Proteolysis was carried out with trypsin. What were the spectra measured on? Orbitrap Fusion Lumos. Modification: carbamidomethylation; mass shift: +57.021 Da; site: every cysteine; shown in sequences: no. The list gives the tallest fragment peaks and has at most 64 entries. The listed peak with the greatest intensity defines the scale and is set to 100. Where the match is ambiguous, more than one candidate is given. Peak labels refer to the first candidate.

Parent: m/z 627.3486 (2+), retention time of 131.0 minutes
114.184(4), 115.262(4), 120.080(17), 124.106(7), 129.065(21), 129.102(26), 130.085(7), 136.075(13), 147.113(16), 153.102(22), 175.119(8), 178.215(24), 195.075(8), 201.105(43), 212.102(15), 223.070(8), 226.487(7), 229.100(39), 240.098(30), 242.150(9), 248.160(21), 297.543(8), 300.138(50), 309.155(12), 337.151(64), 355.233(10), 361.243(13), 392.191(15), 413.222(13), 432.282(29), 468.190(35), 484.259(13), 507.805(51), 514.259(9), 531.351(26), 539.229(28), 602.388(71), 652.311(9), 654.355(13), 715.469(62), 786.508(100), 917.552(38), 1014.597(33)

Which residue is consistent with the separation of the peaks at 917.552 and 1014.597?
With a residue mass of 97.053, proline (P) matches the gap of 97.045.

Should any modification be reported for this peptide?
Reportable modification: yes; cyclisation to pyroglutamate on the N-terminus.

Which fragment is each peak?
  147.113 y1 +K
  248.160 y2 +T
  361.243 y3 +L
  432.282 y4 +A
  531.351 y5 +V
  602.388 y6 +A
  715.469 y7 +L
  786.508 y8 +A
  917.552 y9 +M
  1014.597 y10 +P
  507.805 y10²⁺
  240.098 b2 +(pyro)-QQ
  337.151 b3 +P
  468.190 b4 +M
  539.229 b5 +A
  652.311 b6 +L
  129.102 y1-H2O
  130.085 y1-NH3
  223.070 b2-NH3
  212.102 a2
  309.155 a3
  201.105 PM-CO internal
  229.100 PM internal
  242.150 AVA internal
  300.138 PMA internal
  355.233 ALAV internal
  413.222 PMAL internal
  484.259 PMALA internal

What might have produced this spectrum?
- (pyro)-QQPMALAVALTK | almost certain

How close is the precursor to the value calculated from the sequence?
Against the calculated m/z of 627.3497, the error is -1.8 ppm.

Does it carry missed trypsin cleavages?
Zero missed sites.